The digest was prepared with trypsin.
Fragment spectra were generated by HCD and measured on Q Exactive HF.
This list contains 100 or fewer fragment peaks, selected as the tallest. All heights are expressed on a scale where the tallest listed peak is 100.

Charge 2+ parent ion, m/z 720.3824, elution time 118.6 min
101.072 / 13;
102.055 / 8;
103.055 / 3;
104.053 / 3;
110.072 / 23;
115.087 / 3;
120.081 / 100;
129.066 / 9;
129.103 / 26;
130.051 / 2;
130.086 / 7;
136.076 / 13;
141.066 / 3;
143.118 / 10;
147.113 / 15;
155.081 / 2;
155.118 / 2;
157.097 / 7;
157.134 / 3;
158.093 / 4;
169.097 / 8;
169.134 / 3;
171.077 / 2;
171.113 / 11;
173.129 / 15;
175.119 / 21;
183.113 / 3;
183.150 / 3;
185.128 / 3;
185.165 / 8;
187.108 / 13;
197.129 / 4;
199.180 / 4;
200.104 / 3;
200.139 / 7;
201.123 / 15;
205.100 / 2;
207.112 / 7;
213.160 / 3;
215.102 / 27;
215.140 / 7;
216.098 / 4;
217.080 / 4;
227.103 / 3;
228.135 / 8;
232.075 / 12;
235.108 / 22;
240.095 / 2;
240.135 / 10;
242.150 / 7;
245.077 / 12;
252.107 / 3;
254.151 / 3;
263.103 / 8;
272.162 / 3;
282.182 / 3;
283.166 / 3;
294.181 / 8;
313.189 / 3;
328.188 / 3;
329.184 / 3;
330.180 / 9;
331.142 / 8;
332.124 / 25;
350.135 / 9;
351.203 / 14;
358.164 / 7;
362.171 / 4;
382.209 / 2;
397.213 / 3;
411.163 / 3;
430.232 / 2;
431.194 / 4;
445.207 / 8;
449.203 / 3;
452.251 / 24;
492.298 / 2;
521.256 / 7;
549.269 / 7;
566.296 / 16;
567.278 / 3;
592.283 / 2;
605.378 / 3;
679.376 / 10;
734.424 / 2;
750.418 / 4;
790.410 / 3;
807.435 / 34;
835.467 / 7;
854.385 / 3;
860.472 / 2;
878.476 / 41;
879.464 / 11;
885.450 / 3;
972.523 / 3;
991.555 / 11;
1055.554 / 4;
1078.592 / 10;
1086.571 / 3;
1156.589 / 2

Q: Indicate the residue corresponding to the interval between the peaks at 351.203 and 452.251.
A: That is a gap of 101.048, so it matches threonine (T) (residue mass 101.048).

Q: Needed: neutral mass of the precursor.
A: Result 1438.750 Da; calc: (m/z − 1.00728) × 2.

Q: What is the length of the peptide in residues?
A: Residues: 14.

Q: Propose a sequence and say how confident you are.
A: VDFSLAGALNTGFK [99%]

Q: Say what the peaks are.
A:
* 147.113 = y1+
* 294.181 = y2+
* 351.203 = y3+
* 452.251 = y4+
* 566.296 = y5+
* 679.376 = y6+
* 750.418 = y7+
* 807.435 = y8+
* 878.476 = y9+
* 991.555 = y10+
* 1078.592 = y11+
* 215.102 = b2+
* 362.171 = b3+
* 449.203 = b4+
* 129.103 = y1-H2O+
* 130.086 = y1-NH3+
* 549.269 = y5-NH3+
* 790.410 = y8-NH3+
* 860.472 = y9-H2O+
* 431.194 = b4-H2O+
* 187.108 = a2+
* 101.072 = int(AG-CO)
* 129.066 = int(AG)
* 157.134 = int(LA-CO)
* 173.129 = int(SL-CO)
* 183.113 = int(SL-H2O)
* 185.128 = int(LA)
* 200.104 = int(AGA)
* 200.139 = int(LN-CO)
* 201.123 = int(SL)
* 207.112 = int(FS-CO)
* 216.098 = int(NT)
* 228.135 = int(LN)
* 235.108 = int(FS)
* 242.150 = int(LAG)
* 254.151 = int(SLA-H2O)
* 263.103 = int(DF)
* 272.162 = int(SLA)
* 313.189 = int(LAGA)
* 329.184 = int(LNT)
* 332.124 = int(DFS-H2O)
* 350.135 = int(DFS)
* 120.081 = imm F

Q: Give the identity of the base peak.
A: That peak, m/z 120.081, is imm F: the immonium ion of phenylalanine.

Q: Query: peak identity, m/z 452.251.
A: The peak at m/z 452.251 belongs to y4+, i.e. the last 4 residues (TGFK), charge 1+.

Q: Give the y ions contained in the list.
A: y1, y2, y3, y4, y5, y6, y7, y8, y9, y10 and y11.